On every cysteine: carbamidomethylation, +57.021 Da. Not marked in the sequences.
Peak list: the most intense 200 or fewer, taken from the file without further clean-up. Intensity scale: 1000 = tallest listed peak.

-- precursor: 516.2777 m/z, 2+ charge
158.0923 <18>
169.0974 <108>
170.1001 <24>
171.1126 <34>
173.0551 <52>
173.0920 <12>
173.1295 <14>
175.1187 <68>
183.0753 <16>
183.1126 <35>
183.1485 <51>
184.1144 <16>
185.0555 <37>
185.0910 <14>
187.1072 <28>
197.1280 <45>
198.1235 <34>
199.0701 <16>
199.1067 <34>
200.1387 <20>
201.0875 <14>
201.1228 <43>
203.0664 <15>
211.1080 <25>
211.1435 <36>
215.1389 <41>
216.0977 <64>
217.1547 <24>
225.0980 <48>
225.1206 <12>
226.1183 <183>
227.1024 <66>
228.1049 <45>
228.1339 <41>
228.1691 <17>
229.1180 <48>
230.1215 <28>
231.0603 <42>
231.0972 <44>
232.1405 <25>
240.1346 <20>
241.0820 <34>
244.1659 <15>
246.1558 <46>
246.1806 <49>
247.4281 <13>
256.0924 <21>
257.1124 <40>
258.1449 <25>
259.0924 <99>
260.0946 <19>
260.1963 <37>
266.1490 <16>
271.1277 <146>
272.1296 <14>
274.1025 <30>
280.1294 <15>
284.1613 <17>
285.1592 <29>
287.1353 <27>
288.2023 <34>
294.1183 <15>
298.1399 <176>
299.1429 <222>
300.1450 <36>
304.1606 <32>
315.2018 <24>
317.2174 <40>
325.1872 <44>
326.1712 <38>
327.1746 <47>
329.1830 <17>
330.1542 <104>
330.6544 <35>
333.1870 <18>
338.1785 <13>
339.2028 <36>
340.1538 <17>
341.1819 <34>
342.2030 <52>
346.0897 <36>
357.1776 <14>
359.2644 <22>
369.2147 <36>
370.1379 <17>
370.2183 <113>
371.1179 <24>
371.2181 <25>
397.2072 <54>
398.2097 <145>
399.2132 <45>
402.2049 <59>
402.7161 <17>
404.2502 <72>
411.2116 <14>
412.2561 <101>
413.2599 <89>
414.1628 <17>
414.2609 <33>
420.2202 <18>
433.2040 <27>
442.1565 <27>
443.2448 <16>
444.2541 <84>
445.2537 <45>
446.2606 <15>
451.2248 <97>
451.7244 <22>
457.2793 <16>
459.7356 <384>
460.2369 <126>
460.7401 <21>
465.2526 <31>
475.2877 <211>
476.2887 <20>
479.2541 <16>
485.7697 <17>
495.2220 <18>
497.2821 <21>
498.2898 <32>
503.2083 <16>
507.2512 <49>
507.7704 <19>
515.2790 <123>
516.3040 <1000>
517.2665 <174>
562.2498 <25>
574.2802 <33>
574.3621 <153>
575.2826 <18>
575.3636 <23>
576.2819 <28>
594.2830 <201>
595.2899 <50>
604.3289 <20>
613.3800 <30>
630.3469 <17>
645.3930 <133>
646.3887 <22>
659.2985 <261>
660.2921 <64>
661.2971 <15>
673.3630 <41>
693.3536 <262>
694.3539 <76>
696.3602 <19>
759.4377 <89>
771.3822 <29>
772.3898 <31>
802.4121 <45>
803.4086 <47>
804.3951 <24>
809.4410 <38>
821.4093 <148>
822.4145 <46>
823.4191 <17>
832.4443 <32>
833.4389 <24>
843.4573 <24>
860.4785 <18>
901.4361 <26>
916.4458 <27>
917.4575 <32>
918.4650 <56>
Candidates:
* IPQVSSSTGR (confident, 99%)
Calculated mass: 1030.5407 Da | Share of listed intensity explained: 22% | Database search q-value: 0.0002 | Protein: 4-diphosphocytidyl-2-C-methyl-D-erythritol kinase (ispE, O67060) | Residues: 164-173 | Peptide ends: one end was not made by the enzyme
What each peak is:
mz,ion
175.1187,y1
232.1405,y2
333.1870,y3
420.2202,y4
507.2512,y5
594.2830,y6
693.3536,y7
821.4093,y8
411.2116,y8 2+
918.4650,y9
459.7356,y9 2+
211.1435,b2
339.2028,b3
158.0923,y1-NH3
402.2049,y4-H2O
338.1785,y7-H2O 2+
901.4361,y9-NH3
451.2248,y9-NH3 2+
183.1485,a2
325.1872,int(PQV)
451.7244,y9-NH3 2+ iso1
460.2369,y9 2+ iso1
460.7401,y9 2+ iso2
595.2899,y6 iso1
694.3539,y7 iso1
822.4145,y8 iso1
823.4191,y8 iso2

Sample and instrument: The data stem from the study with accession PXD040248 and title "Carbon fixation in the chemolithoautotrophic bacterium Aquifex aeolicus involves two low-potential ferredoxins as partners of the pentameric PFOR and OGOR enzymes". Species of origin: Aquifex aeolicus. Cells lysed, total soluble and membrane proteins solubilised in 5% SDS, trypsin digested on S-Trap micro columns; nano-LC C18 (EASY-spray) on Q Exactive Plus, top-10 data-dependent acquisition, Proteome Discoverer/Sequest search. Sample details: strain: VF5; material: cells; medium: SME mineral medium with thiosulfate under H2/CO2; time: late exponential phase; extract: total protein extract (5% SDS), S-Trap digestion. Digestion protease: trypsin. Fragmented by HCD.